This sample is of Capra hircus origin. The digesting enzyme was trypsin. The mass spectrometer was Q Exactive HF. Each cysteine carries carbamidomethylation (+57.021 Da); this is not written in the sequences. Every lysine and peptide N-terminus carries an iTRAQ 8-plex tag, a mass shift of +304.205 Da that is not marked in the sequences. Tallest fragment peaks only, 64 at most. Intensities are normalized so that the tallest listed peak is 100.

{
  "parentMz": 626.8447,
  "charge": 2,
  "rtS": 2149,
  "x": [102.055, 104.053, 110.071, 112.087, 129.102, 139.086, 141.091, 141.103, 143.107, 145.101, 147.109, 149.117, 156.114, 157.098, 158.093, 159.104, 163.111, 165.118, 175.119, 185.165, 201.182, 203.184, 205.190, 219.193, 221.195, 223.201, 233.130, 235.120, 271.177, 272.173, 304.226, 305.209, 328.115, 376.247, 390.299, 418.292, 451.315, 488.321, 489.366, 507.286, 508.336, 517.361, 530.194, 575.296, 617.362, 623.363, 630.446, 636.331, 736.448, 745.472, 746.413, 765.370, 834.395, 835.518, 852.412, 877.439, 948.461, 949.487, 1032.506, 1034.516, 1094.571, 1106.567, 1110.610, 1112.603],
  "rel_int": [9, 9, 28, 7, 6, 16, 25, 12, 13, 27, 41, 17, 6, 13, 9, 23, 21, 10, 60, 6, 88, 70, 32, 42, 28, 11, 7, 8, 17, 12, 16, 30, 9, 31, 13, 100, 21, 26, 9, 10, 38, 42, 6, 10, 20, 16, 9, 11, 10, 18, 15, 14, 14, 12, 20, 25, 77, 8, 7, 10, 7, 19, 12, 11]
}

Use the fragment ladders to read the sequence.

For precursor m/z 626.8447 and charge 2+: neutral mass 1251.675 Da.

y ions, from the C-terminus, starting at water plus a proton (19.018):
y1 175.119: +156.101 = R
y? 488.321: +313.202 = a stretch that the mass alone does not identify
y? 617.362: +129.041 = E
y? 746.413: +129.051 = E
y? 877.439: +131.026 = M
From the last y ion to the intact peptide (MH+): 375.24 = A with the terminal +304.21

b ladder from the N-terminus, baseline proton = 1.007:
b1 376.247: +375.240 = A with the terminal +304.21
b2 507.286: +131.039 = M
b3 636.331: +129.045 = E
b4 765.370: +129.039 = E
b5 852.412: +87.042 = S
End of the b ladder to MH+ - H2O: 382.26 = a stretch that the mass alone does not identify

Across the two ladders, b 852.412 to the complement of y 175.119: 226.16 = a gap consistent with L/I + L/I

Putting the steps together: AMEES<gap 226.16>R. This is not a full sequence.

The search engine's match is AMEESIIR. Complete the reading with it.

II weighs 226.168, for the gap of 226.16.
The peptide's calculated mass is 1251.680 Da.

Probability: 0.99
Peak identities:
* 175.119 = y1+
* 488.321 = y4+
* 617.362 = y5+
* 746.413 = y6+
* 877.439 = y7+
* 376.247 = b1+
* 507.286 = b2+
* 636.331 = b3+
* 765.370 = b4+
* 852.412 = b5+
* 158.093 = y1-NH3+
* 271.177 = y2-NH3+
* 834.395 = b5-H2O+
* 102.055 = imm E
* 104.053 = imm M
* 112.087 = imm R-NH3